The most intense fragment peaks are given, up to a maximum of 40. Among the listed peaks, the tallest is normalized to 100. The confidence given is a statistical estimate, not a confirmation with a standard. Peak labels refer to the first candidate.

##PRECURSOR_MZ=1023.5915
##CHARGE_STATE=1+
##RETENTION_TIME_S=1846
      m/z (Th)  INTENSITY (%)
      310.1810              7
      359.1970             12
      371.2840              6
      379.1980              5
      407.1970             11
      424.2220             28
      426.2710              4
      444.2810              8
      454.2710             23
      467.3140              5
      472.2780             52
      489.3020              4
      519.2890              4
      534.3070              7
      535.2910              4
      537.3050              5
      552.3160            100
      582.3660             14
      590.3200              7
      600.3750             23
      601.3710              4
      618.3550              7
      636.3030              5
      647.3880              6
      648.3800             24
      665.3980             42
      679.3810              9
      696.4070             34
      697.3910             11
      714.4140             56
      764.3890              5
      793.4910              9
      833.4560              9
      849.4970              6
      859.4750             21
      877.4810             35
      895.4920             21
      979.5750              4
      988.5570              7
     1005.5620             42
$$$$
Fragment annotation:
310.1810  y(2)
359.1970  b(3)
424.2220  y(3)
444.2810  a(4)
454.2710  b(4)-H2O
472.2780  b(4)
519.2890  internal-IKNY
534.3070  y(4)-H2O
535.2910  y(4)-NH3
552.3160  y(4)
582.3660  b(5)-H2O
600.3750  b(5)
601.3710  b(5) M+1
648.3800  y(5)-NH3
665.3980  y(5)
696.4070  b(6)-H2O
697.3910  b(6)-NH3
714.4140  b(6)
793.4910  y(6)
849.4970  a(7)
859.4750  b(7)-H2O
877.4810  b(7)
1005.5620  parent-H2O
Candidate peptides:
- ETKIKNYK: confident
Modified residues: none; Calculated mass: 1022.5760 Da; Error: +8.0 ppm; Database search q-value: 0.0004; Protein's organism: Homo sapiens

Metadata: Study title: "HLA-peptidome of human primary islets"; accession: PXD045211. The analysed material came from Homo sapiens. Sample conditions: material: pancreatic islets; clinical group: non-diabetic donor; treatment: none (untreated); extract: HLA class I-bound peptides (W6/32 immunoprecipitation). Digestion: none; peptides measured without protease treatment. Note that the instrument was timsTOF SCP.